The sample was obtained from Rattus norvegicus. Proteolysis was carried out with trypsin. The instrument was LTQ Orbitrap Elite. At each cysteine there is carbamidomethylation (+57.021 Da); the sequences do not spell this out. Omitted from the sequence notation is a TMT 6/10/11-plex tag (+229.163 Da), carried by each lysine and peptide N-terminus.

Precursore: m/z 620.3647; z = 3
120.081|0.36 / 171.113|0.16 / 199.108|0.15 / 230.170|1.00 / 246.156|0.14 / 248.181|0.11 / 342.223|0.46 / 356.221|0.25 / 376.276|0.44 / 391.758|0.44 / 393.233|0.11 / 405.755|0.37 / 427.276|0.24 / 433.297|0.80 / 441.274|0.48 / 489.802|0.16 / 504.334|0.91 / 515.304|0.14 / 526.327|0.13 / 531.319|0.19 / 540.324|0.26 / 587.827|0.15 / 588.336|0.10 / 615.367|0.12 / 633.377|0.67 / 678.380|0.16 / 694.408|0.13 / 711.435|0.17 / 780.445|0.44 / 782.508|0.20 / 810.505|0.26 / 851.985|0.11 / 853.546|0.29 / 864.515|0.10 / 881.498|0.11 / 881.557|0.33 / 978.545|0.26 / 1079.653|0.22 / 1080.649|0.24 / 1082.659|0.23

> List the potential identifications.
  REPVVAPTFEAGK: near certain

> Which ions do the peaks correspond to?
mz,ion
230.170,tag ion
504.334,y3
433.297,y2
633.377,y4
441.274,b6 2+
376.276,y1
780.445,y5
405.755,b5 2+
120.081,imm(F)
540.324,b8 2+
978.545,y7
810.505,b5
356.221,b4 2+
782.508,a5
531.319,b8-H2O 2+
711.435,b4
489.802,b7 2+
171.113,internal-VA
678.380,b10 2+
199.108,internal-PT
694.408,b4-NH3
615.367,y4-H2O
881.498,y6
864.515,b6-NH3

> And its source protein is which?
Protein BEX1 (Bex1, Q3MKQ2), residues 33 to 45.

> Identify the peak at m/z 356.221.
The ion b4 2+ gives the peak at m/z 356.221; it corresponds to the first 4 residues (REPV), charge 2+.

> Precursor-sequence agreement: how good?
Calculation gives m/z 620.3646, hence an error of +0.2 ppm.

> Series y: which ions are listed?
y1, y2, y3, y4, y5, y6 and y7.